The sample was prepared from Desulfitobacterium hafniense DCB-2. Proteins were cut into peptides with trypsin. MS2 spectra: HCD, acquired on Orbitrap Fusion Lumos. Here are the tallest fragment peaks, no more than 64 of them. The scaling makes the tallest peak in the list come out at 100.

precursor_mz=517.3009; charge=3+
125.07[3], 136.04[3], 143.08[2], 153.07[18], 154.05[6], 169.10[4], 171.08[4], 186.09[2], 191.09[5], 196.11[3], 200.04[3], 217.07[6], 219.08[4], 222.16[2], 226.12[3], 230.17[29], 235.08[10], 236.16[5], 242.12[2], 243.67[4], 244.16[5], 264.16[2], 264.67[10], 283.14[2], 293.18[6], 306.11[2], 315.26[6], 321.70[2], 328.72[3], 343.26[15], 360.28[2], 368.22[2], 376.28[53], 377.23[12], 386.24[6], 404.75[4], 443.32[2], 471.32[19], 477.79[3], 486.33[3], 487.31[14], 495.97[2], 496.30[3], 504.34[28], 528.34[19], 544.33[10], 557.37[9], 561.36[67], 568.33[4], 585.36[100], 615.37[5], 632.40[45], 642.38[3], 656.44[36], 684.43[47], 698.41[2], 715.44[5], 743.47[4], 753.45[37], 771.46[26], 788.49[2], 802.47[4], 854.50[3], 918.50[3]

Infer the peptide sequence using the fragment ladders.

For the precursor at m/z 517.3009 in charge state 3+, the neutral mass is 1548.881 Da.

y series, reading in from the C-terminus, initial value water plus a proton (19.018):
y1 376.28: +357.26 = K(+229.16)
y2 504.34: +128.06 = Q
y3 561.36: +57.02 = G
y4 632.40: +71.04 = A
Last y ion to whole peptide (MH+): 917.49 = an unresolved gap

The b series goes from the N-terminus, and its starting value is a proton (1.007):
b1 343.26: +342.25 = L/I with the terminal +229.16
b2 471.32: +128.06 = Q
b3 528.34: +57.02 = G
b4 585.36: +57.02 = G
b5 684.43: +99.07 = V
b6 771.46: +87.03 = S
b7 918.50: +147.04 = M(+15.99)

Calculated mass 1548.870 Da; matched peptide [TMT6plex]-LQGGVSM[Oxidation]AGQK[TMT6plex]. Caveat: nothing in these steps tells L from I.

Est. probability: 99%
Ion assignments: 376.28 is y1 | 504.34 is y2 | 561.36 is y3 | 632.40 is y4 | 343.26 is b1 | 471.32 is b2 | 528.34 is b3 | 585.36 is b4 | 684.43 is b5 | 771.46 is b6 | 918.50 is b7 | 486.33 is y2-H2O | 487.31 is y2-NH3 | 244.16 is y2-NH3(2+) | 544.33 is y3-NH3 | 615.37 is y4-NH3 | 715.44 is y5-CH4SO | 802.47 is y6-CH4SO | 568.33 is b4-NH3 | 753.45 is b6-H2O | 854.50 is b7-CH4SO | 315.26 is a1 | 443.32 is a2 | 557.37 is a4 | 656.44 is a5 | 743.47 is a6 | 495.97 is parent-CH4SO(3+) | 186.09 is internal QG | 191.09 is internal M[Oxidation]A-CO | 217.07 is internal SM[Oxidation]-H2O | 219.08 is internal M[Oxidation]A | 235.08 is internal SM[Oxidation] | 306.11 is internal SM[Oxidation]A | 230.17 is cleaved tag | 496.30 is parent-CH4SO(3+) iso1